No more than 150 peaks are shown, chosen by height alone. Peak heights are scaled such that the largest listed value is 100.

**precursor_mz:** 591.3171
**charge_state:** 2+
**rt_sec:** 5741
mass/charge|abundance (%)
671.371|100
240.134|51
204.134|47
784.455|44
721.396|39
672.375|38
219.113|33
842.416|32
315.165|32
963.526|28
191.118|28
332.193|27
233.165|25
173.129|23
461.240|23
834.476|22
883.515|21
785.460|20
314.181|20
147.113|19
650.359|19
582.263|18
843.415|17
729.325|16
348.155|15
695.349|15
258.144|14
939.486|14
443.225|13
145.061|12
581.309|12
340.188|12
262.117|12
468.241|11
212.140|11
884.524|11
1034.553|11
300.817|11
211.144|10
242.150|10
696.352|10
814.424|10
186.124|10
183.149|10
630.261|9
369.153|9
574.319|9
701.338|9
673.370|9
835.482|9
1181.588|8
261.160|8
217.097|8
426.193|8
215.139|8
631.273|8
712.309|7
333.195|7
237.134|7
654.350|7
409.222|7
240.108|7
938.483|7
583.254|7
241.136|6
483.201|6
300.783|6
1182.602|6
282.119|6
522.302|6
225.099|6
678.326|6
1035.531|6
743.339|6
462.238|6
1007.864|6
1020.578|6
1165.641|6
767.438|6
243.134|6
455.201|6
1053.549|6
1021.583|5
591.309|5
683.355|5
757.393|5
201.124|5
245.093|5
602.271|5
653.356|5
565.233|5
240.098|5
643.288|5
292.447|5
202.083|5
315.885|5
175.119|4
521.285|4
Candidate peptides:
#1 FAELAQIYAR [0.99]
Molecular formula: C55H84N14O15
Source protein: Omega-amidase NIT2 (Nit2, Q497B0)
Location: 158-167
Organism: Rattus norvegicus
Observed mass: 1180.620 Da
Order taken from the database: Y8-A9
Assignments:
ion	m/z
y1	175.119
a2	191.118
b2	219.113
b3	348.155
y3	409.222
b4-H2O	443.225
b4	461.240
y4	522.302
y5	650.359
y6	721.396
y7	834.476
y7 iso1	835.482
y8	963.526
y9	1034.553

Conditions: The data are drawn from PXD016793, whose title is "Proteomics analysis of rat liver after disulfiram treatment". Species: Rattus norvegicus. The digestion used trypsin. The spectra come from Q Exactive, and fragmentation was by HCD.